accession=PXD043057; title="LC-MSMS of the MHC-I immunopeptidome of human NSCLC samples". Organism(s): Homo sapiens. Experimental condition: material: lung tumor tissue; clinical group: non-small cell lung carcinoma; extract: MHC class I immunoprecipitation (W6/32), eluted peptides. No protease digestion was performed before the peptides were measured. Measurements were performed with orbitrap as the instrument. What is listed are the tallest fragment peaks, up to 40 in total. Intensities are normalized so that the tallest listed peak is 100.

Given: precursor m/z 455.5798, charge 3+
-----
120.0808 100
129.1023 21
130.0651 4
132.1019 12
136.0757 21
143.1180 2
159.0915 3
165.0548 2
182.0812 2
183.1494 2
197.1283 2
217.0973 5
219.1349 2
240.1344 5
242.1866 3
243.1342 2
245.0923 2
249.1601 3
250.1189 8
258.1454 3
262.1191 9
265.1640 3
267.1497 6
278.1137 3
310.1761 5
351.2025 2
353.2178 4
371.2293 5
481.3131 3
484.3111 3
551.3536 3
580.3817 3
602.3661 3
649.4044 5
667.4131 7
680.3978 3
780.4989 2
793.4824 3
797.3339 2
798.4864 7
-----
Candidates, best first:
  FFNYIEKLKY (fairly confident, 95%)
PTMs: none; Calculated mass: 1363.7176 Da; Backbone bonds with an ion: 5 of 9; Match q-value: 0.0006; From protein: TATA box-binding protein-associated factor RNA polymerase I subunit D (TAF1D, Q9H5J8); Location: 160-169; Protein's organism: Homo sapiens
Interpreted peaks:
-----
120.0808 100 imm. F
129.1023 21 ?
130.0651 4 ?
132.1019 12 ?
136.0757 21 imm. Y
143.1180 2 ?
159.0915 3 ?
165.0548 2 ?
182.0812 2 y(1)
183.1494 2 ?
197.1283 2 ?
217.0973 5 ?
219.1349 2 ?
240.1344 5 internal-EK-H2O
242.1866 3 internal-KL
243.1342 2 internal-IE
245.0923 2 ?
249.1601 3 ?
250.1189 8 internal-NY-CO
258.1454 3 internal-EK
262.1191 9 internal-FN
265.1640 3 ?
267.1497 6 a(2)
278.1137 3 internal-NY
310.1761 5 y(2)
351.2025 2 ?
353.2178 4 internal-IEK-H2O
371.2293 5 internal-IEK
481.3131 3 ?
484.3111 3 internal-IEKL
551.3536 3 y(4)
580.3817 3 ?
602.3661 3 ?
649.4044 5 ?
667.4131 7 ?
680.3978 3 y(5)
780.4989 2 ?
793.4824 3 y(6)
797.3339 2 ?
798.4864 7 ?
-----